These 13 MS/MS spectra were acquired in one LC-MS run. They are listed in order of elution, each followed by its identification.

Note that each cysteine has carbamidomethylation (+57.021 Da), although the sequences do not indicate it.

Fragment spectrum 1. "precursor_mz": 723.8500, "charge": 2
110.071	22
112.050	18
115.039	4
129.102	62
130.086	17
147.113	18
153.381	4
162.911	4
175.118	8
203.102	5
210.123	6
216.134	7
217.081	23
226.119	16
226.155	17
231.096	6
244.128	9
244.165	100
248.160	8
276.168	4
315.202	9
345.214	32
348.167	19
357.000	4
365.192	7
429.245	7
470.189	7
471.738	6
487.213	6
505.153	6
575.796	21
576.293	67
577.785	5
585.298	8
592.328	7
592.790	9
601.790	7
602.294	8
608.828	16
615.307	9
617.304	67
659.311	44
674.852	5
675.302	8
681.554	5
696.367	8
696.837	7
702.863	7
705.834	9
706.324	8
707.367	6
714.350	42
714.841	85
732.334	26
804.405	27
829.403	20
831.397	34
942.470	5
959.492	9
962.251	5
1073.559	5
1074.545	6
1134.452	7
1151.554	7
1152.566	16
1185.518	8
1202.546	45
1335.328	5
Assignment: KDENKVDGMNAPK picked at isotope +1
Estimated confidence: 90%
Not ruled out: -
Backbone bonds with an ion: 10 of 12
Marked peaks: y1 147.113 | y2 244.165 | y3 315.202 | y4 429.245 | y6 617.304 | y7 732.334 | y8 831.397 | y9 959.492 | y11++ 601.790 | y12++ 659.311 | b2 244.128 | b4 487.213 | b5 615.307 | b7 829.403 | b11 1202.546 | y1-H2O 129.102 | y1-NH3 130.086 | y2-H2O 226.155 | y9-NH3 942.470 | y9-NH3++ 471.738 | y11-H2O++ 592.790 | b2-H2O 226.119 | b4-NH3 470.189 | b6-H2O 696.367 | b11-NH3 1185.518 | a2 216.134 | precursor-H2O++ 714.350 | precursor-NH3++ 714.841 | y11++ M+1 602.294

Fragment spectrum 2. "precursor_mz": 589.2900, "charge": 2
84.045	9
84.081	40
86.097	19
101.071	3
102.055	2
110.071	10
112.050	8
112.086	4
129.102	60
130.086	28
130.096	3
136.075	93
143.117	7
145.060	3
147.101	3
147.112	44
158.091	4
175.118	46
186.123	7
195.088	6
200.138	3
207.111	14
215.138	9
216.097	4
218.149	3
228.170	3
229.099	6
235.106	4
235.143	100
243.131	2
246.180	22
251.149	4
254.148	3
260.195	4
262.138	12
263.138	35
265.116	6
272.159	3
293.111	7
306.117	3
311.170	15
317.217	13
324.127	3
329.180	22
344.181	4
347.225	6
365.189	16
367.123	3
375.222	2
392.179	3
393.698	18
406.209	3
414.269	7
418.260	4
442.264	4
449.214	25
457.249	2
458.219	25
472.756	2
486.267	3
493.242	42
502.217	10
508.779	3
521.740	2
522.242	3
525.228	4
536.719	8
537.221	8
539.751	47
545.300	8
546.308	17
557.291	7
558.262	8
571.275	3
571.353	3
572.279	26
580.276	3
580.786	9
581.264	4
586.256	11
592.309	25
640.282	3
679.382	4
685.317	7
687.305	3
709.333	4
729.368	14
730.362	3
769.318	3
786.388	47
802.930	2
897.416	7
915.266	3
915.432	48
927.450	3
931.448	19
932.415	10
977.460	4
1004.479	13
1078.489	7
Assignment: VYEGHVSCVK
Estimated confidence: 90%
Not ruled out: -
Error: +4.8 ppm
Backbone bonds with an ion: 9 of 9
Marked peaks: y1 147.112 | y2 246.180 | y3 406.209 | y4 493.242 | y5 592.309 | y6 729.368 | y6++ 365.189 | y7 786.388 | y7++ 393.698 | y8 915.432 | y8++ 458.219 | y9 1078.489 | y9++ 539.751 | b2 263.138 | b3 392.179 | b5 586.256 | y1-H2O 129.102 | y1-NH3 130.086 | y2-H2O 228.170 | y8-H2O 897.416 | y8-H2O++ 449.214 | a2 235.143 | a5 558.262 | precursor-H2O++ 580.276 | int. GH 195.088 | int. YE-CO 265.116 | int. YE 293.111 | int. EGH-H2O 306.117 | int. EGH 324.127 | E-H2O immonium 84.045 | K-NH3 immonium 84.081 | E immonium 102.055 | H immonium 110.071 | Y immonium 136.075

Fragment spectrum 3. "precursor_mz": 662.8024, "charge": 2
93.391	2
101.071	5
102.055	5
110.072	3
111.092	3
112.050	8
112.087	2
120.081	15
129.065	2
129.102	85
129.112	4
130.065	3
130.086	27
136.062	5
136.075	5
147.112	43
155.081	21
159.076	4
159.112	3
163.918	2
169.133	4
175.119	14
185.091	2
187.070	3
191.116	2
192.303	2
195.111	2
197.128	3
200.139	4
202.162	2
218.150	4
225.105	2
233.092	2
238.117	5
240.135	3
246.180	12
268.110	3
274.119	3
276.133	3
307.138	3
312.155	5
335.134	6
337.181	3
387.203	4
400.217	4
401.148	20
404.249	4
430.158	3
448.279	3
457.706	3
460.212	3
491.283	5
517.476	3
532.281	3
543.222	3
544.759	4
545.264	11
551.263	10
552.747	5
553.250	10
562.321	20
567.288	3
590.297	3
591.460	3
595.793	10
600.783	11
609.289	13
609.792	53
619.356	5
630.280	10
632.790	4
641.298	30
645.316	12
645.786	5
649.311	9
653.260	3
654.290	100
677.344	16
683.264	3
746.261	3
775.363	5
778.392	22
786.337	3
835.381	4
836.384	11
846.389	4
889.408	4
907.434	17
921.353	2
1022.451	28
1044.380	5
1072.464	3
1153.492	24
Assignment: (+43.01)-KMDETDASSAVK
Estimated confidence: 99%
Not ruled out: -
Error: -5.6 ppm
Backbone bonds with an ion: 10 of 11
Marked peaks: y1 147.112 | y2 246.180 | y4 404.249 | y5 491.283 | y6 562.321 | y7 677.344 | y8 778.392 | y9 907.434 | y10 1022.451 | y11 1153.492 | b8 921.353 | y1-H2O 129.102 | y1-NH3 130.086 | b3-NH3 401.148 | b6-NH3 746.261 | precursor-NH3++ 654.290 | E immonium 102.055

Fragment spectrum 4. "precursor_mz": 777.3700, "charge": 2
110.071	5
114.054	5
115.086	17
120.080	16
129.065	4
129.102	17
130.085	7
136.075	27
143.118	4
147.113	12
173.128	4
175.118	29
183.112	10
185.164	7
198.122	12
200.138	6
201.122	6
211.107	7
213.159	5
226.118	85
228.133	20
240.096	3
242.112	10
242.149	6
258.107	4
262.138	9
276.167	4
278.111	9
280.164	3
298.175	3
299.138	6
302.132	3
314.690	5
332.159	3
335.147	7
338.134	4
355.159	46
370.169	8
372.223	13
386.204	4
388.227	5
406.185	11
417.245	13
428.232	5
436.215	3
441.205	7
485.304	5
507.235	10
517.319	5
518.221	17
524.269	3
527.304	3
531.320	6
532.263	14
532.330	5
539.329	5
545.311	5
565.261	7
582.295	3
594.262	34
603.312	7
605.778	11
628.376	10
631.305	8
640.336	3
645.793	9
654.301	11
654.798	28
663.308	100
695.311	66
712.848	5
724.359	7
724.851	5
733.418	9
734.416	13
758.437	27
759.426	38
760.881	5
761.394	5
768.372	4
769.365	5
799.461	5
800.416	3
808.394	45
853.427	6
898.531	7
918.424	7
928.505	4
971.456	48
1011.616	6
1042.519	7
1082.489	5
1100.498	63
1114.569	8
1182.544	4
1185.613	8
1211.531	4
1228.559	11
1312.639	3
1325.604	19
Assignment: LNPQEYLTSTACR picked at isotope +1
Estimated confidence: 90%
Not ruled out: -
Backbone bonds with an ion: 11 of 12
Marked peaks: y1 175.118 | y2 335.147 | y3 406.185 | y4 507.235 | y5 594.262 | y6 695.311 | y7 808.394 | y8 971.456 | y9 1100.498 | y10 1228.559 | y11 1325.604 | y11++ 663.308 | b2 228.133 | y9-H2O 1082.489 | y10-NH3 1211.531 | y10-H2O++ 605.778 | y11-H2O++ 654.301 | y11-NH3++ 654.798 | b2-NH3 211.107 | b4-NH3 436.215 | b5-NH3 565.261 | a2 200.138 | int. PQ-CO 198.122 | int. PQ 226.118 | int. QE-H2O 240.096 | int. QE 258.107 | int. PQE 355.159 | int. PQEY 518.221 | int. PQEYL 631.305 | Y immonium 136.075

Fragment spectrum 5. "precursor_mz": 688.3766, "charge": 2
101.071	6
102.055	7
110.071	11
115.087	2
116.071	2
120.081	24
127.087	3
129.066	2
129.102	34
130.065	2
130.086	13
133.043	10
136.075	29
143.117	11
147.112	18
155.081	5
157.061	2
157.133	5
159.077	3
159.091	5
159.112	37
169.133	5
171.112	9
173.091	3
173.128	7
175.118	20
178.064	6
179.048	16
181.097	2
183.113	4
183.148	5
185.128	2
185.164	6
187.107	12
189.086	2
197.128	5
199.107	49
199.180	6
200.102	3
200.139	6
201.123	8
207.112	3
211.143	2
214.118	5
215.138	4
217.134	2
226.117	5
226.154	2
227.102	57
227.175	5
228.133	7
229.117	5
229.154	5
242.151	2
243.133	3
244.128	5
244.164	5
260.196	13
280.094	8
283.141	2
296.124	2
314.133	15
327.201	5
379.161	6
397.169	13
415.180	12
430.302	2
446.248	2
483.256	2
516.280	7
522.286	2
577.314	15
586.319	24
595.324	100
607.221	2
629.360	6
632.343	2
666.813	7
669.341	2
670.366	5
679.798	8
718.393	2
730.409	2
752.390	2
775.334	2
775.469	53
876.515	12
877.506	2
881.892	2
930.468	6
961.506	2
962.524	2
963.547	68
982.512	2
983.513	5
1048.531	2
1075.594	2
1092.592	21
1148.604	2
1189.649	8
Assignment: SVPESTPFTAVLK
Estimated confidence: 99%
Not ruled out: -
Error: -0.6 ppm
Backbone bonds with an ion: 8 of 12
Marked peaks: y1 147.112 | y2 260.196 | y4 430.302 | y7 775.469 | y8 876.515 | y9 963.547 | y10 1092.592 | y11 1189.649 | y11++ 595.324 | b2 187.107 | y1-H2O 129.102 | y1-NH3 130.086 | y11-H2O++ 586.319 | a2 159.112 | int. AV-CO 143.117 | int. TA-H2O 155.081 | int. VP-CO 169.133 | int. AV 171.112 | int. TA 173.091 | int. TP-H2O 181.097 | int. ST 189.086 | int. VP 197.128 | int. TP 199.107 | int. PE 227.102 | int. PES-H2O 296.124 | int. PES 314.133 | int. PEST 415.180 | int. PFTAV 516.280 | int. PFTAVL 629.360 | E immonium 102.055 | F immonium 120.081

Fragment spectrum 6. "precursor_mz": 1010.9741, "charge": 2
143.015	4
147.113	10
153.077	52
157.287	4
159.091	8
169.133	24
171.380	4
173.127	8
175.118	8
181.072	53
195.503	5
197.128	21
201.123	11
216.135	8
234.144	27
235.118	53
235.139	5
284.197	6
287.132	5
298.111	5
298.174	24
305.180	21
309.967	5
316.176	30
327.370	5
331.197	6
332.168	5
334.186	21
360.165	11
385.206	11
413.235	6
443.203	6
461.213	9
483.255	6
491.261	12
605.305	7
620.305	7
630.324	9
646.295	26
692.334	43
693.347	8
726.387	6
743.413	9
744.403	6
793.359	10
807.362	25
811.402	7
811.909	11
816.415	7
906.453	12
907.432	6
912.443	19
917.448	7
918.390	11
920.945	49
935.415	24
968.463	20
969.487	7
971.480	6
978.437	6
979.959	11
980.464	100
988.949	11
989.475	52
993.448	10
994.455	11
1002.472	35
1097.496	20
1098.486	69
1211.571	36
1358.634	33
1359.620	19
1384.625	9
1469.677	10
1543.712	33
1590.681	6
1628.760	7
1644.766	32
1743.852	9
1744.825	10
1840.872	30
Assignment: (+43.01)-HPVTGQFLYQDSNWASK
Estimated confidence: 99%
Not ruled out: -
Error: -5.1 ppm
Backbone bonds with an ion: 15 of 16
Marked peaks: y1 147.113 | y2 234.144 | y3 305.180 | y4 491.261 | y5 605.305 | y6 692.334 | y7 807.362 | y8 935.415 | y9 1098.486 | y10 1211.571 | y11 1358.634 | y13 1543.712 | y14 1644.766 | y15 1743.852 | y16 1840.872 | y16++ 920.945 | b1 181.072 | y2-H2O 216.135 | y8-NH3 918.390 | y12-NH3 1469.677 | y16-NH3++ 912.443 | b6-NH3 646.295 | b7-NH3 793.359 | b8-NH3 906.453 | a1 153.077 | precursor-NH3++ 1002.472 | int. PV-CO 169.133 | int. VT-CO 173.127 | int. PV 197.128 | int. VT 201.123 | int. PVT 298.174 | int. PVTGQ 483.255 | int. PVTGQF 630.324 | W immonium 159.091

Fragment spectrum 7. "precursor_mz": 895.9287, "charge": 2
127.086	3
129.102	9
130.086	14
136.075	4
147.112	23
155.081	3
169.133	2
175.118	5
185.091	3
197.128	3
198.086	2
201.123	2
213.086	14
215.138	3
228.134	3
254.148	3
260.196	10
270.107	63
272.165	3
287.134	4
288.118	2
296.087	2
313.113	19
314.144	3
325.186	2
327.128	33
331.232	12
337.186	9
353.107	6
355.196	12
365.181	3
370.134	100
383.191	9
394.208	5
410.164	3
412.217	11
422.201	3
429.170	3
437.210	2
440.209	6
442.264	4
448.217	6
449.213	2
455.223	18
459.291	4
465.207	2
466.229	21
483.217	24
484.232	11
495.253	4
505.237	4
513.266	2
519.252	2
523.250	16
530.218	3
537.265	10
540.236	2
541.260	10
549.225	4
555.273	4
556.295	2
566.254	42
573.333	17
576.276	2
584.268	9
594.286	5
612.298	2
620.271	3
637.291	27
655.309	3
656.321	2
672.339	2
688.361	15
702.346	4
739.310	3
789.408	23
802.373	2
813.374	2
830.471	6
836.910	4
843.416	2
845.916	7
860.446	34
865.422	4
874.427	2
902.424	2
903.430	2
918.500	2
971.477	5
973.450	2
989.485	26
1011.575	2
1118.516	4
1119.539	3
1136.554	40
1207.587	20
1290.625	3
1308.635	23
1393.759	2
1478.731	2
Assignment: (+43.01)-GPDGLTAFEATDNQAIK
Estimated confidence: 99%
Not ruled out: -
Error: -3.0 ppm
Backbone bonds with an ion: 16 of 16
Marked peaks: y1 147.112 | y2 260.196 | y3 331.232 | y4 459.291 | y5 573.333 | y6 688.361 | y7 789.408 | y8 860.446 | y9 989.485 | y10 1136.554 | y11 1207.587 | y12 1308.635 | y14 1478.731 | y16++ 845.916 | b2 198.086 | b3 313.113 | b4 370.134 | b5 483.217 | b6 584.268 | b8 802.373 | y1-H2O 129.102 | y1-NH3 130.086 | y4-NH3 442.264 | y8-NH3 843.416 | y9-H2O 971.477 | y12-H2O 1290.625 | y16-H2O++ 836.910 | b5-H2O 465.207 | b6-H2O 566.254 | b7-H2O 637.291 | a5 455.223 | int. PD-CO 185.091 | int. LT-H2O 197.128 | int. PD 213.086 | int. LT 215.138 | int. PDG 270.107 | int. ATD 288.118 | int. NQA 314.144 | int. PDGL 383.191 | int. DNQA 429.170 | int. PDGLTA 555.273

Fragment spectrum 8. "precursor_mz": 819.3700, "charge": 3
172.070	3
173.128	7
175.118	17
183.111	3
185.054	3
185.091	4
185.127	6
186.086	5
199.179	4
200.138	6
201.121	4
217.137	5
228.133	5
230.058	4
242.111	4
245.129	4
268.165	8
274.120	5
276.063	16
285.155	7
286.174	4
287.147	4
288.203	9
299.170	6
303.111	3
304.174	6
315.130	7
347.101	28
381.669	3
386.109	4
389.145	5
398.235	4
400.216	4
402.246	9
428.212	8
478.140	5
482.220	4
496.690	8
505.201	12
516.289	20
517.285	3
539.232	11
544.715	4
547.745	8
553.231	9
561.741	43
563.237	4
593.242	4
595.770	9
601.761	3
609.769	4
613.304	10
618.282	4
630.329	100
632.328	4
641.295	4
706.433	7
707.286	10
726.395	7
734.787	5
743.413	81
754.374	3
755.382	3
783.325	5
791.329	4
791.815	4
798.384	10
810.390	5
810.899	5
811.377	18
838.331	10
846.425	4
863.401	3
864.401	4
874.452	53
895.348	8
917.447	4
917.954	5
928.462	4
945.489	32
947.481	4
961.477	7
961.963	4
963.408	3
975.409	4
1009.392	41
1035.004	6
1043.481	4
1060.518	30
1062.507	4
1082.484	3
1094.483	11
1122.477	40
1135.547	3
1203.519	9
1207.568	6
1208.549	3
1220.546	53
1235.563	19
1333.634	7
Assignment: FRECNMGNLICDAMINNNLR picked at isotope +1
Estimated confidence: 90%
Not ruled out: -
Backbone bonds with an ion: 17 of 19
Marked peaks: y1 175.118 | y2 288.203 | y3 402.246 | y4 516.289 | y5 630.329 | y6 743.413 | y7 874.452 | y8 945.489 | y9 1060.518 | y10 1220.546 | y11 1333.634 | b2 304.174 | b4 593.242 | b5 707.286 | b6 838.331 | b7 895.348 | b8 1009.392 | b8++ 505.201 | b9 1122.477 | b9++ 561.741 | b10 1235.563 | b10++ 618.282 | b13++ 791.329 | y5-NH3 613.304 | y6-NH3 726.395 | y8-NH3 928.462 | y9-NH3 1043.481 | y10-NH3 1203.519 | b2-NH3 287.147 | b8-NH3++ 496.690 | b9-NH3++ 553.231 | b10-NH3++ 609.769 | a9 1094.483 | a10 1207.568 | int. GN 172.070 | int. NL-CO 200.138 | int. MI-CO 217.137 | int. NL 228.133 | int. MI 245.129 | int. IC 274.120 | int. CD 276.063 | int. GNL 285.155 | int. NMG 303.111 | int. CDA 347.101 | int. ICD 389.145 | int. GNLI 398.235 | int. CDAM 478.140

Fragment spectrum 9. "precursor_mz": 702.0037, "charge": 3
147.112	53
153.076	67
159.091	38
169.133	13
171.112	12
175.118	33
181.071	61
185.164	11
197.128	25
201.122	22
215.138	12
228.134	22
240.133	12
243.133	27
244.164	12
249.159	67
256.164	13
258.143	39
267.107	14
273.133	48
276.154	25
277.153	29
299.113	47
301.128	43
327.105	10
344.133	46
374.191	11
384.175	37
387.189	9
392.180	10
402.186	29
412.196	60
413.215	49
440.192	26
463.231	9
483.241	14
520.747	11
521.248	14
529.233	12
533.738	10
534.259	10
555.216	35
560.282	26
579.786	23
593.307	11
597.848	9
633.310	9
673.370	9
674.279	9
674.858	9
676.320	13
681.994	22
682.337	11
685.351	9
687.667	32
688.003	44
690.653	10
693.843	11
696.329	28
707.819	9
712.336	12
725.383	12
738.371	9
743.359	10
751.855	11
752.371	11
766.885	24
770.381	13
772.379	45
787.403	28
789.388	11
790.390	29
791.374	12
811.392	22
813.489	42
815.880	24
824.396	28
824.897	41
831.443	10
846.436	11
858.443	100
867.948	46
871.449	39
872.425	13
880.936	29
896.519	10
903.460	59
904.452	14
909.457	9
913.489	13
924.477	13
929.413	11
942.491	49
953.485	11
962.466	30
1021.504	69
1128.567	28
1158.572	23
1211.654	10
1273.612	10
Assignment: (+43.01)-HYLDFINHYANLFHEK
Estimated confidence: 99%
Not ruled out: -
Error: -3.3 ppm
Backbone bonds with an ion: 13 of 15
Marked peaks: y1 147.112 | y2 276.154 | y3 413.215 | y4 560.282 | y5 673.370 | y6 787.403 | y7 858.443 | y8 1021.504 | y9 1158.572 | y9++ 579.786 | y12++ 766.885 | y13++ 824.396 | y14++ 880.936 | y15++ 962.466 | b1 181.071 | b2 344.133 | y2-H2O 258.143 | y6-NH3 770.381 | y13-NH3++ 815.880 | y14-NH3++ 872.425 | b7-NH3 929.413 | b8-NH3++ 533.738 | b11-NH3++ 707.819 | a1 153.076 | precursor-NH3+++ 696.329 | int. YLD 392.180 | y13++ M+1 824.897

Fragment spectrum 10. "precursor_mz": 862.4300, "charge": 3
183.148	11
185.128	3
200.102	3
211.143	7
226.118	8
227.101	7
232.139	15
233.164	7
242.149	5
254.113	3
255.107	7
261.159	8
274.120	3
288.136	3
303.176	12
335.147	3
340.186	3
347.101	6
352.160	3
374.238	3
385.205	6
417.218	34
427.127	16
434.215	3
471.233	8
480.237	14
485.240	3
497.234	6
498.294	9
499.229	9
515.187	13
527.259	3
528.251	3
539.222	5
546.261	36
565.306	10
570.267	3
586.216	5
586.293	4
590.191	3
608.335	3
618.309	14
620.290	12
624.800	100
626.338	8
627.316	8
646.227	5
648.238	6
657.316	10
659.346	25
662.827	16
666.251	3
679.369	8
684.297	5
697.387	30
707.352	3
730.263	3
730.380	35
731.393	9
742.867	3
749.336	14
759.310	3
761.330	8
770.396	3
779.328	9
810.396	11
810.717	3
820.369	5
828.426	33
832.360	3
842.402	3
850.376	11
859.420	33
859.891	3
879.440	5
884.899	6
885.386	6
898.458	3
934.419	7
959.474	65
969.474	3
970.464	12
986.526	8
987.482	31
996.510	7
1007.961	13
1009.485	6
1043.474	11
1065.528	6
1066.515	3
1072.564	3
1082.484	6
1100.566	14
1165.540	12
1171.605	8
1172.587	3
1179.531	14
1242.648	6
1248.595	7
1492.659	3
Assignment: PSSLLGAAMPASTSAAALQEALENAGR picked at isotope +1
Estimated confidence: 90%
Not ruled out: -
Backbone bonds with an ion: 16 of 26
Marked peaks: y2 232.139 | y3 303.176 | y4 417.218 | y5 546.261 | y6 659.346 | y7 730.380 | y8 859.420 | y9 987.482 | y10 1100.566 | y11 1171.605 | y12 1242.648 | b4 385.205 | b5 498.294 | b8 697.387 | b9 828.426 | b11 996.510 | y5-H2O 528.251 | y8-NH3 842.402 | y9-H2O 969.474 | y9-NH3 970.464 | y9-H2O++ 485.240 | y15-NH3++ 742.867 | b3-H2O 254.113 | b7-H2O 608.335 | b8-H2O 679.369 | b12-H2O 1065.528 | int. GAA 200.102 | int. LGA 242.149 | int. AAM 274.120

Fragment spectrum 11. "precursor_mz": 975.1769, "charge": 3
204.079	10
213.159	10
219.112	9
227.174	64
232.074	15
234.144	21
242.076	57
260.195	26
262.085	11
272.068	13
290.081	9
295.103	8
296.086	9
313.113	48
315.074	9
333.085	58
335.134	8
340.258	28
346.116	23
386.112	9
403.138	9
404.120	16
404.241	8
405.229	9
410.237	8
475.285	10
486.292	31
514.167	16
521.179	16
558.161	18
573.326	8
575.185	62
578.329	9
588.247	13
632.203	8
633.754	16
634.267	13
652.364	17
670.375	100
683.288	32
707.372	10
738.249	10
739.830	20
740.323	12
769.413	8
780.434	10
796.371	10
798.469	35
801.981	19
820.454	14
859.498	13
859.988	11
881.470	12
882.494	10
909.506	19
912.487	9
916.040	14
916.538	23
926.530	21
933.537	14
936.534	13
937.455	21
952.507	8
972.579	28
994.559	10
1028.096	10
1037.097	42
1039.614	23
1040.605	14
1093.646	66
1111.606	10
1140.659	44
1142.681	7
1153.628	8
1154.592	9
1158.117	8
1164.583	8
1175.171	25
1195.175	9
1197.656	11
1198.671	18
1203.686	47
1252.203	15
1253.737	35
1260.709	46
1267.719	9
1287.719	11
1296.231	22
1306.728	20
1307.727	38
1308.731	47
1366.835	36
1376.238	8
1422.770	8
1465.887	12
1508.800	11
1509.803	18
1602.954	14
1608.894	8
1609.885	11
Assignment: (+43.01)-ECANGYLELLDHVLLTLQKPSPELK
Estimated confidence: 99%
Not ruled out: -
Error: -2.5 ppm
Backbone bonds with an ion: 22 of 24
Marked peaks: y2 260.195 | y4 486.292 | y5 573.326 | y6 670.375 | y7 798.469 | y8 926.530 | y9 1039.614 | y10 1140.659 | y11 1253.737 | y12 1366.835 | y13 1465.887 | y14 1602.954 | y14++ 801.981 | y15++ 859.498 | y16++ 916.040 | y17++ 972.579 | y18++ 1037.097 | y19++ 1093.646 | y20++ 1175.171 | y21++ 1203.686 | y22++ 1260.709 | y23++ 1296.231 | y24++ 1376.238 | b2 333.085 | b3 404.120 | b5 575.185 | b6 738.249 | y6-H2O 652.364 | y8-NH3 909.506 | y18-H2O++ 1028.096 | y21-NH3++ 1195.175 | y22-NH3++ 1252.203 | y23-NH3++ 1287.719 | b2-H2O 315.074 | b3-H2O 386.112 | b5-NH3 558.161 | int. CA-CO 204.079 | int. VL 213.159 | int. LL 227.174 | int. CA 232.074 | int. NGY 335.134 | int. CAN 346.116 | int. CANG 403.138 | int. KPSP 410.237 | y16++ M+1 916.538

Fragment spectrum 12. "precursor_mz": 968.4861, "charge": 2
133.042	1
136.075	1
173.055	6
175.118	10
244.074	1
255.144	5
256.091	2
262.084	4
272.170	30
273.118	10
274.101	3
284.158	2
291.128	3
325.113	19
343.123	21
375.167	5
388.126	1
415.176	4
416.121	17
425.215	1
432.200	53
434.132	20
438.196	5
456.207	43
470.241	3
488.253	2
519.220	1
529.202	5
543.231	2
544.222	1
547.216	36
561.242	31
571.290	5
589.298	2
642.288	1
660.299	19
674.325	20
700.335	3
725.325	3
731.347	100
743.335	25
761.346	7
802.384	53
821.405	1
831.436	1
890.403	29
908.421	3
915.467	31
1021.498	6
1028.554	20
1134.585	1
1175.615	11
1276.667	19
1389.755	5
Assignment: (+43.01)-ETCLITFLLAGIECPR
Estimated confidence: 99%
Not ruled out: -
Error: -0.9 ppm
Backbone bonds with an ion: 15 of 15
Marked peaks: y1 175.118 | y2 272.170 | y3 432.200 | y4 561.242 | y5 674.325 | y6 731.347 | y7 802.384 | y8 915.467 | y9 1028.554 | y10 1175.615 | y11 1276.667 | y12 1389.755 | b1 173.055 | b2 274.101 | b3 434.132 | b4 547.216 | b5 660.299 | b6 761.346 | b7 908.421 | b8 1021.498 | b9 1134.585 | y2-NH3 255.144 | y3-NH3 415.176 | y4-H2O 543.231 | y4-NH3 544.222 | b2-H2O 256.091 | b3-H2O 416.121 | b4-H2O 529.202 | b5-H2O 642.288 | b6-H2O 743.335 | b7-H2O 890.403 | a4 519.220 | int. TC-H2O 244.074 | int. TC 262.084 | int. TCL 375.167 | int. TCLI 488.253 | C(cam) immonium 133.042

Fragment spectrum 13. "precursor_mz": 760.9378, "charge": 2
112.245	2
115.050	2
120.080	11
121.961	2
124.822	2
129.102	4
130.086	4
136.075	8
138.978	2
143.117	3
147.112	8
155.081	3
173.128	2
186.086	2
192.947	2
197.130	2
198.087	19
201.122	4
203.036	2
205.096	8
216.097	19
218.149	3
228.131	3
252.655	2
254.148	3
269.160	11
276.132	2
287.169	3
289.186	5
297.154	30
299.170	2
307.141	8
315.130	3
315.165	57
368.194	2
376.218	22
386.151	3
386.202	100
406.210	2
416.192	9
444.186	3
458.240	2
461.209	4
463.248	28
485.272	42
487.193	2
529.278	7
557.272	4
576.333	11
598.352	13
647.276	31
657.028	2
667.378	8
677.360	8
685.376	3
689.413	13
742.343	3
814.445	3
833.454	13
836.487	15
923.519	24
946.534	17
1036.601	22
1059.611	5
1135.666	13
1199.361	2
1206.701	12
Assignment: (+43.01)-ATVAVLSFILSSAAK
Estimated confidence: 99%
Not ruled out: -
Error: +0.0 ppm
Backbone bonds with an ion: 14 of 14
Marked peaks: y1 147.112 | y2 218.149 | y3 289.186 | y4 376.218 | y5 463.248 | y6 576.333 | y7 689.413 | y8 836.487 | y9 923.519 | y10 1036.601 | y11 1135.666 | y12 1206.701 | b1 115.050 | b2 216.097 | b3 315.165 | b4 386.202 | b5 485.272 | b6 598.352 | y1-H2O 129.102 | y1-NH3 130.086 | y2-NH3 201.122 | b2-H2O 198.087 | b3-H2O 297.154 | b4-H2O 368.194 | b7-H2O 667.378 | b8-H2O 814.445 | a3 287.169 | F immonium 120.080

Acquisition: Taxon: Homo sapiens. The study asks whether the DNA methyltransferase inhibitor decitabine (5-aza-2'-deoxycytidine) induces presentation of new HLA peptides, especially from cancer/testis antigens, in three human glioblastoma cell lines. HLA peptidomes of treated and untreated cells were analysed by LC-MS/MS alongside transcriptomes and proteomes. Sample details: material: glioblastoma cell line cells. Dissociation method: HCD.